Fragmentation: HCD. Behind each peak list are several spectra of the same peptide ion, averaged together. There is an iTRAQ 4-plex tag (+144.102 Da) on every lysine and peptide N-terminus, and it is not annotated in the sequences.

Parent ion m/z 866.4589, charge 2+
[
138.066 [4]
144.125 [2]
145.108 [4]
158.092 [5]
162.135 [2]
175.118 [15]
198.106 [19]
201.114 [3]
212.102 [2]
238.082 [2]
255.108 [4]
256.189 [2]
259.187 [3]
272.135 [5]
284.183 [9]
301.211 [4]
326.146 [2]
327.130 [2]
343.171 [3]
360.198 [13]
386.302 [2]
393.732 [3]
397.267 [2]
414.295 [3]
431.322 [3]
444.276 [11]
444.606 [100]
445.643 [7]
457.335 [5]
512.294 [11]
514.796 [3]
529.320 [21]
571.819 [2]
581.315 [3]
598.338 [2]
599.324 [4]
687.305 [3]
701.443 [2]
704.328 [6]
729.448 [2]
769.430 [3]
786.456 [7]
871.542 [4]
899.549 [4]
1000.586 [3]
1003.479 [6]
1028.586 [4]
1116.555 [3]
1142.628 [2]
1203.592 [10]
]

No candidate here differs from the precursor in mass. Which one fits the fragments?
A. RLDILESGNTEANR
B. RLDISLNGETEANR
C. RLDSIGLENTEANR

The answer is C, RLDSIGLENTEANR. b and y ion matches: 11 for A, 10 for B and 16 for C.

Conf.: high, 99%
Fragment ions:
529.320  b3
175.118  y1
360.198  y3
512.294  b3-NH3
1203.592  y11
786.456  b6
1003.479  y9
704.328  y6
158.092  y1-NH3
272.135  y2-NH3
301.211  b1
1028.586  b8
599.324  b4-NH3
871.542  a7
899.549  b7
145.108  cleaved tag
769.430  b6-NH3
414.295  b2
1000.586  a8
514.796  b8^2
1116.555  y10
687.305  y6-NH3
343.171  y3-NH3
701.443  a5
598.338  b4-H2O
397.267  b2-NH3
729.448  b5
1142.628  b9
571.819  b9^2
386.302  a2